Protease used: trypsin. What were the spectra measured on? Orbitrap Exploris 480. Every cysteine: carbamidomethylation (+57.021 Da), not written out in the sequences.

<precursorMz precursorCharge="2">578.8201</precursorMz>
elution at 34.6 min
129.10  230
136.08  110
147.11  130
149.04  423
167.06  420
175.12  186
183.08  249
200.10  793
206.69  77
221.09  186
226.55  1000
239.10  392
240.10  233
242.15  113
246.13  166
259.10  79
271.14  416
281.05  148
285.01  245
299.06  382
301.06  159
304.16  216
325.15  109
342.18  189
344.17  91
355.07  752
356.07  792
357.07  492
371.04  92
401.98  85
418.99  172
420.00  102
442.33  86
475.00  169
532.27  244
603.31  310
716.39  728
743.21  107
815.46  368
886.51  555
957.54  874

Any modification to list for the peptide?
No, none.

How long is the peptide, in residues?
11 residues in total.

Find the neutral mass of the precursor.
1155.626 Da, obtained as 2 × (m/z − 1.00728).

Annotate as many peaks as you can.
175.12 = y1+ | 304.16 = y2+ | 532.27 = y4+ | 603.31 = y5+ | 716.39 = y6+ | 815.46 = y7+ | 886.51 = y8+ | 957.54 = y9+ | 200.10 = b2+ | 271.14 = b3+ | 342.18 = b4+ | 183.08 = b2-NH3+ | 325.15 = b4-NH3+ | 242.15 = internal AAV

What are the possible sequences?
AQAAVLAVEER
Match confidence: confident